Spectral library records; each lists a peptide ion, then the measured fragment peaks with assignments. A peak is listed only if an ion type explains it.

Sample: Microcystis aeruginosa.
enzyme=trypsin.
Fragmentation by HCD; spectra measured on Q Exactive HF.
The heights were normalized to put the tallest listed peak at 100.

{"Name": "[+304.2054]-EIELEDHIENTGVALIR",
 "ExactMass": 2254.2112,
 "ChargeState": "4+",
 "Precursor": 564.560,
 "ions": [[102.055,37,"E immonium"],[110.071,72,"H immonium"],[157.133,14,"internal AL-CO"],[158.092,12,"y1-NH3"],[175.118,62,"y1"],[185.128,8,"internal AL"],[215.138,13,"internal IE-CO"],[225.098,11,"internal DH-CO"],[243.132,9,"internal IE"],[253.094,13,"internal DH"],[271.175,17,"y2-NH3"],[288.202,27,"y2"],[364.123,9,"internal EDH-H2O"],[382.134,11,"internal EDH"],[401.285,26,"y3"],[434.251,100,"b1"],[472.322,77,"y4"],[495.218,10,"internal LEDH"],[547.337,26,"b2"],[571.389,12,"y5"],[585.797,21,"b7^2+"],[628.412,6,"y6"],[642.338,7,"b8^2+"],[676.377,27,"b3"],[706.860,10,"b9^2+"],[763.884,8,"b10^2+"],[825.491,11,"y8-H2O"],[954.536,27,"y9-H2O"],[1033.531,24,"b6"],[1067.618,11,"y10-H2O"]]}
Est. probability: 0.99

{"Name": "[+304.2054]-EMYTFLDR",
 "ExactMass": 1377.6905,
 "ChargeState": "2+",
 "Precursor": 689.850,
 "ions": [[102.055,5,"E immonium"],[112.087,9,"R-NH3 immonium"],[136.076,18,"Y immonium"],[158.092,13,"y1-NH3"],[175.119,100,"y1"],[273.119,11,"y2-NH3"],[290.147,7,"y2"],[386.203,7,"y3-NH3"],[403.230,5,"y3"],[406.258,5,"a1"],[434.252,37,"b1"],[550.300,7,"y4"],[565.291,13,"b2"],[651.343,8,"y5"],[728.355,8,"b3"],[811.392,8,"b4-H2O"],[814.408,9,"y6"],[829.406,7,"b4"],[945.447,18,"y7"]]}
Est. probability: 0.99